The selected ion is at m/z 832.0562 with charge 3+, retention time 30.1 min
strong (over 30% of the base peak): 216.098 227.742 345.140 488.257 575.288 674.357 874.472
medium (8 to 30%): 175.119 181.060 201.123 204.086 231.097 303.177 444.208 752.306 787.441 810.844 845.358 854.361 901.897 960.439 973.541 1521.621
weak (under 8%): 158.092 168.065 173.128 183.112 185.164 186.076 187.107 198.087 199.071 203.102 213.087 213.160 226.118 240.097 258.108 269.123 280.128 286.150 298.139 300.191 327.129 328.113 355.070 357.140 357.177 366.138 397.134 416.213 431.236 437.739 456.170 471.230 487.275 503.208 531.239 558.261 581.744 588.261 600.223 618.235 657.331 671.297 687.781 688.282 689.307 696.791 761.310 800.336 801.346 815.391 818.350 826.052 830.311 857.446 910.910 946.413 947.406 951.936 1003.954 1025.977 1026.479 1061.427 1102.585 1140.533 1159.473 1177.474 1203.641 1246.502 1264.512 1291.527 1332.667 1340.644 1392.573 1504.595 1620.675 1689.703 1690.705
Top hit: SQEVSGTEQDTETEVSLVSGQQR, almost certain, 99%
Mods: none
Molecular formula: C99H164N30O45
Calculated monoisotopic mass: 2493.1467 Da
Mass error: +0.0 ppm
Matched intensity: 70%
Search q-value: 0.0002
Neutral mass: 2493.147 Da
Order not shown by the fragments: S1-Q2
Peak assignments: 575.29 y5, 674.36 y6, 488.26 y4, 874.47 y8, 345.14 b3, 216.10 b2, 787.44 y7, 444.21 b4, 973.54 y9, 175.12 y1, 231.10 int(TE), 201.12 int(SL), 303.18 y2, 1521.62 b14, 213.09 int(TE-H2O), 431.24 y3, 1203.64 y11, 199.07 b2-NH3, 203.10 int(TE-CO), 818.35 b8, 689.31 b7, 1102.59 y10, 1026.48 y19++ isotope, 328.11 b3-NH3, 826.05 precursor-H2O+++, 531.24 b5, 1690.71 b16-H2O isotope, 286.15 y2-NH3, 558.26 y5-NH3, 173.13 int(SL-CO), 1061.43 b10, 1291.53 b12, 187.11 int(VS), 416.21 a4, 240.10 int(QE-H2O), 657.33 y6-NH3, 857.45 y8-NH3, 1332.67 y12, 800.34 b8-H2O, 327.13 b3-H2O, 1689.70 b16-H2O, 1620.68 b15, 183.11 int(SL-H2O), 185.16 int(LV-CO), 487.28 y9++, 158.09 y1-NH3, 671.30 b7-H2O, 300.19 int(VSL), 258.11 int(QE), 357.18 int(QEV), 588.26 b6, 1025.98 y19++, 198.09 b2-H2O, 1392.57 b13, 437.74 y8++, 1504.60 b14-NH3, 946.41 b9, 213.16 int(LV), 471.23 y4-NH3

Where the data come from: Peptides were produced with trypsin as the protease. For these spectra the fragmentation method was HCD.